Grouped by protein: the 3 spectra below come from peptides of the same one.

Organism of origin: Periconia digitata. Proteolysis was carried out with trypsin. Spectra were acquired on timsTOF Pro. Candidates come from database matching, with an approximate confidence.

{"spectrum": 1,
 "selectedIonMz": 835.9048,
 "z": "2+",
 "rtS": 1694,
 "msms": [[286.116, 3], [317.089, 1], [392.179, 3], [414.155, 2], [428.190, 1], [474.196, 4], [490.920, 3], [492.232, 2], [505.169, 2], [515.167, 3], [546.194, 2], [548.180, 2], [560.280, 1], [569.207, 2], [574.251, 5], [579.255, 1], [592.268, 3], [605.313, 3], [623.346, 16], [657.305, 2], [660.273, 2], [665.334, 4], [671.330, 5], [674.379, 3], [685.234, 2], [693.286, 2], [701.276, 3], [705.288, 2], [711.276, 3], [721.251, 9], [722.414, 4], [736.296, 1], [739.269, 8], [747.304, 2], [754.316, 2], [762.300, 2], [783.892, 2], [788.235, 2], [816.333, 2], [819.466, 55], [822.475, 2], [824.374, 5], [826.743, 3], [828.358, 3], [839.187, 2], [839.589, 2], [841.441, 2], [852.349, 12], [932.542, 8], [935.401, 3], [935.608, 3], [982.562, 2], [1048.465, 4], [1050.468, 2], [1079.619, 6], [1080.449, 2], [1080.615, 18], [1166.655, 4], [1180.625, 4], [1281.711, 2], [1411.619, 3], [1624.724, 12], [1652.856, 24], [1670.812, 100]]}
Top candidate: AADSC[Carbamidomethyl]SFIPVPHELK
Posterior probability: 99%
Runners-up: -
Assigned peaks: 623.346 [y5]; 722.414 [y6]; 819.466 [y7]; 932.542 [y8]; 1079.619 [y9]; 1166.655 [y10]; 505.169 [b5]; 739.269 [b7]; 852.349 [b8]; 1048.465 [b10]; 1411.619 [b13]; 721.251 [b7-H2O]; 711.276 [a7]; 1670.812 [parent]; 560.280 [PVPHE internal]

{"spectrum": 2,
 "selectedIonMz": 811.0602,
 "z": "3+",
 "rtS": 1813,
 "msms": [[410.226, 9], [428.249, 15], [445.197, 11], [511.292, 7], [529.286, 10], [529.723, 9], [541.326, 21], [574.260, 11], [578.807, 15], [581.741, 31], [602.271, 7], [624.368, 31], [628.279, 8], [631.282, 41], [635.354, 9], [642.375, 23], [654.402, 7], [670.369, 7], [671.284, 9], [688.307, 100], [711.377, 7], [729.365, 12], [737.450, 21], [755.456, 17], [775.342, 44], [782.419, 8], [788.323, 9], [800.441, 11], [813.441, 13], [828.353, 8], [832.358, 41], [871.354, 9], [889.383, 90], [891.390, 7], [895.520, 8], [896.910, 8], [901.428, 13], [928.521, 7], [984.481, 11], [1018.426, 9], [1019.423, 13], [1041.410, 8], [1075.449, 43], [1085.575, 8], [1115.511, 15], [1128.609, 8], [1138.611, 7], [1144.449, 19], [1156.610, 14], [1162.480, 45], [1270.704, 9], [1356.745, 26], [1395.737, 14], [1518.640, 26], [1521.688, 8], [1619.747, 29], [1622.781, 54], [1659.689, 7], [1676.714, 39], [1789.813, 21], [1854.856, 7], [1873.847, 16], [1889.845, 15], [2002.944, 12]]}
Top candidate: LATAALTLGTGDALSGEGGSGGGNNNR
Posterior probability: 99%
Runners-up: -
Assigned peaks: 574.260 [y5]; 631.282 [y6]; 688.307 [y7]; 775.342 [y8]; 832.358 [y9]; 889.383 [y10]; 445.197 [y10++]; 1018.426 [y11]; 1075.449 [y12]; 1162.480 [y13]; 581.741 [y13++]; 1518.640 [y17]; 1676.714 [y19]; 1789.813 [y20]; 428.249 [b5]; 541.326 [b6]; 642.375 [b7]; 755.456 [b8]; 1085.575 [b12]; 1156.610 [b13]; 1356.745 [b15]; 671.284 [y7-NH3]; 871.354 [y10-H2O]; 529.723 [y12-NH3++]; 1144.449 [y13-H2O]; 1659.689 [y19-NH3]; 1873.847 [y21-NH3]; 1115.511 [y25-NH3++]; 624.368 [b7-H2O]; 737.450 [b8-H2O]; 895.520 [b10-H2O]; 1138.611 [b13-H2O]; 1395.737 [b16-H2O]

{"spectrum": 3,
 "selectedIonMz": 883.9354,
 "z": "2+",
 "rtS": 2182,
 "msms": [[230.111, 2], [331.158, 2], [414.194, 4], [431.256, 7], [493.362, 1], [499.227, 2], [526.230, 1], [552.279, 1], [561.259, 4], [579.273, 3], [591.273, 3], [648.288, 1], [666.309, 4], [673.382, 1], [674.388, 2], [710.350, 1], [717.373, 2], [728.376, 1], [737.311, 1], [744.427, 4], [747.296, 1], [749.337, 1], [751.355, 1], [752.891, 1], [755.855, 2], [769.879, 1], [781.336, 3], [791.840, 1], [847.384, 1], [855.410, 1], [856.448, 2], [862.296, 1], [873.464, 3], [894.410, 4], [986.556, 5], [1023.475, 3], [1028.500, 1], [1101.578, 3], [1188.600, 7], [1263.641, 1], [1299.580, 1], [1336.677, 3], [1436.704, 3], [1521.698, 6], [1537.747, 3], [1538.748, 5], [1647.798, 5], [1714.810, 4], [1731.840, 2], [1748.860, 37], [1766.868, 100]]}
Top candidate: TQTTFSDLEALENAVK
Posterior probability: 99%
Runners-up: -
Assigned peaks: 431.256 [y4]; 673.382 [y6]; 744.427 [y7]; 873.464 [y8]; 986.556 [y9]; 1101.578 [y10]; 1188.600 [y11]; 1436.704 [y13]; 1537.747 [y14]; 230.111 [b2]; 331.158 [b3]; 579.273 [b5]; 666.309 [b6]; 781.336 [b7]; 894.410 [b8]; 1023.475 [b9]; 1521.698 [b14]; 856.448 [y8-NH3]; 710.350 [y13-NH3++]; 1647.798 [y15-H2O]; 414.194 [b4-H2O]; 561.259 [b5-H2O]; 648.288 [b6-H2O]; 1766.868 [parent]; 1538.748 [y14 isotope]

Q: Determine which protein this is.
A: Eukaryotic translation initiation factor 3 subunit F (PDIGIT_LOCUS11148, A0A9W4UKT9).

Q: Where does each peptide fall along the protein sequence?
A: AADSCSFIPVPHELK (219-233), TQTTFSDLEALENAVK (255-270), LATAALTLGTGDALSGEGGSGGGNNNR (347-373).

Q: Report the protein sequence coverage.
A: Together they cover 58 out of 404 residues (14%).